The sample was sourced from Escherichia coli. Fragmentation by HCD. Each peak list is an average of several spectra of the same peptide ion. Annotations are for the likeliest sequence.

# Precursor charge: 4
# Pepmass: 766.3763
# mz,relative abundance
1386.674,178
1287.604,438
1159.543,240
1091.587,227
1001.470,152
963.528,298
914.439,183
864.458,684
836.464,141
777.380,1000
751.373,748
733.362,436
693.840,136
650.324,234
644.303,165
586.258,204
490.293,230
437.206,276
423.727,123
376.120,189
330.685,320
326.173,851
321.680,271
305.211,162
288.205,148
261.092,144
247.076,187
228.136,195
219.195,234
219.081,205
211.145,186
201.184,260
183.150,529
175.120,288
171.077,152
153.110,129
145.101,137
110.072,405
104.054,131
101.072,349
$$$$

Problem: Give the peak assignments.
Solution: 101.072 is immonium Q | 104.054 is immonium M | 110.072 is immonium H | 175.120 is y1 | 183.150 is internal PL-CO | 211.145 is internal PL | 219.081 is internal DM-CO | 228.136 is internal VQ | 247.076 is internal DM | 261.092 is internal ME | 288.205 is y2 | 305.211 is cleaved tag | 326.173 is internal PLD | 376.120 is internal DME | 490.293 is b2 | 586.258 is internal PLDME | 644.303 is y12^2 | 650.324 is b3 | 693.840 is y13^2 | 733.362 is b4-H2O | 751.373 is b4 | 777.380 is y6 | 836.464 is a5 | 864.458 is b5 | 914.439 is y7 | 963.528 is b6 | 1001.470 is y8 | 1091.587 is b7 | 1159.543 is y10 | 1287.604 is y12 | 1386.674 is y13

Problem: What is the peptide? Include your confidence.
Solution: {"(itraq8)-QGC(cam)TIVQPLDMEVGAGTSHPMTC(cam)LR": 0.99}

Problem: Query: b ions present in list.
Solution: b2, b3, b4, b5, b6 and b7.

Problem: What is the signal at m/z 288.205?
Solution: The identity of the m/z 288.205 peak is y2: the last 2 residues (LR), charge 1+.